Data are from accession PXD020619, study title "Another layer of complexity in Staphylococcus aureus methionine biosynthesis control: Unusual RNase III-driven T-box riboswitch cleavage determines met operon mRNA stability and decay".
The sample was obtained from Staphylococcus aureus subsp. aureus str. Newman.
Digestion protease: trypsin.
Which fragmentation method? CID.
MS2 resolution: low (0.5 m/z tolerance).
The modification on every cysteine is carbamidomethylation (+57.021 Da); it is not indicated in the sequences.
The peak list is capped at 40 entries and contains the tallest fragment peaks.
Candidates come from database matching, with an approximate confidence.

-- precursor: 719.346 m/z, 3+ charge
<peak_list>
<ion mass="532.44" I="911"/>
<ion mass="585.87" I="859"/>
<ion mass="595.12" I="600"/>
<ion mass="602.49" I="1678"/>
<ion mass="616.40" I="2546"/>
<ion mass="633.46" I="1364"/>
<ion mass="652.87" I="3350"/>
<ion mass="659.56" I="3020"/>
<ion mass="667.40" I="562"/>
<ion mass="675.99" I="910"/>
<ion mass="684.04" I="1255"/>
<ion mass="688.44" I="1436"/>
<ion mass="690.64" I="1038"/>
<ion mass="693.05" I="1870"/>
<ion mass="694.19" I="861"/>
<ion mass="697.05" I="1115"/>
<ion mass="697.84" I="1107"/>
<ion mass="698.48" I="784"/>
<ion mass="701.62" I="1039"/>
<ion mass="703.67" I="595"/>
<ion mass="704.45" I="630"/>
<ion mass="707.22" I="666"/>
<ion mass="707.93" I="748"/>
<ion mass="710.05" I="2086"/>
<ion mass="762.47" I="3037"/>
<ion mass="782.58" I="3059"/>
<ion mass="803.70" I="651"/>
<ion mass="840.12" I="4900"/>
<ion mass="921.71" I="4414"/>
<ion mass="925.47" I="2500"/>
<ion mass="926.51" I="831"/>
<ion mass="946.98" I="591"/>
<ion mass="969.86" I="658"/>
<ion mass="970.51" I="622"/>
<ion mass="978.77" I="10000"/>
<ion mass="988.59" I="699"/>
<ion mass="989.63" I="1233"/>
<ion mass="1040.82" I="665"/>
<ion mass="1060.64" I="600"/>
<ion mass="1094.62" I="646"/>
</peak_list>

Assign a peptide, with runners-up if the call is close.
  SLNYDMDRVHYETFIPR [99%]

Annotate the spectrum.
* 532.44 = y4
* 633.46 = y5
* 762.47 = y6
* 925.47 = y7
* 659.56 = y10²⁺
* 782.58 = y12²⁺
* 840.12 = y13²⁺
* 921.71 = y14²⁺
* 978.77 = y15²⁺
* 652.87 = y15³⁺
* 690.64 = y16³⁺
* 1094.62 = b9
* 707.93 = y11-H2O²⁺
* 616.40 = b10²⁺ or y5-NH3
* 926.51 = y7 M+1

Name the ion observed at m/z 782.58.
m/z 782.58 corresponds to y12²⁺, i.e. the last 12 residues (MDRVHYETFIPR), charge 2+.

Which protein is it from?
nitric oxide dioxygenase (NWMN_0175, A0A0H3K6G1), residues 360 to 376.

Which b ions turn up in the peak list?
b9.